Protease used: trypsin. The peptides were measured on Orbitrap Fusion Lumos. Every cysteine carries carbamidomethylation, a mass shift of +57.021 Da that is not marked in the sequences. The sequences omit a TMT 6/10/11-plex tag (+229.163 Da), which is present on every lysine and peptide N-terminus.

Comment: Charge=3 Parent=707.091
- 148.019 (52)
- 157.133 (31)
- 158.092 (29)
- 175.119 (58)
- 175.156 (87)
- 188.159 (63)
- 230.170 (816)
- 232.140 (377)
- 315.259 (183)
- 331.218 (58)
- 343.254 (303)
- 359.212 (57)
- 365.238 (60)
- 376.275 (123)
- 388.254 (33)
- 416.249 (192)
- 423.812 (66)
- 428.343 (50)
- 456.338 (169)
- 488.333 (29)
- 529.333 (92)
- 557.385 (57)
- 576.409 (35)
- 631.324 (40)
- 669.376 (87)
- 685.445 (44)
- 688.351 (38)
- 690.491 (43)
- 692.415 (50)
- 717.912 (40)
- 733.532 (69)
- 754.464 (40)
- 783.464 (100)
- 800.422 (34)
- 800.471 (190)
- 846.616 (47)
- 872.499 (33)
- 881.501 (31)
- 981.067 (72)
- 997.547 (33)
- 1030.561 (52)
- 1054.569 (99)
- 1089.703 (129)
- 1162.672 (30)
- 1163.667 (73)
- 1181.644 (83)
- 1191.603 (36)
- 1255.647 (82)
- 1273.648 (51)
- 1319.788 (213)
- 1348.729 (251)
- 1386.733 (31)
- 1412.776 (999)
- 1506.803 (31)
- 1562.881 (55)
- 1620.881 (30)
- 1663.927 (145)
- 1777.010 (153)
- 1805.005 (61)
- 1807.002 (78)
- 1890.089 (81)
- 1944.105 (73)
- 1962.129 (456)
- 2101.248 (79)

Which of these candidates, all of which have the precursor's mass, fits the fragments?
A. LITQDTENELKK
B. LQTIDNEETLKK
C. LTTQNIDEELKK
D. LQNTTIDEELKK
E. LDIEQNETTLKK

Answer: A

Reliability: 99%
Ions assigned:
intact tag	230.170
a1+	315.259
b1+	343.254
y1+	376.275
y3++	423.812
a2+	428.343
b2+	456.338
y4++	488.333
b3+	557.385
b4+	685.445
y8++	717.912
y2+	733.532
b5+	800.471
y3+	846.616
b11++	872.499
b7+	1030.561
y5+	1089.703
b9-H2O+	1255.647
b9+	1273.648
y7+	1319.788
b10+	1386.733
y9+	1562.881
y10+	1663.927
y11+	1777.010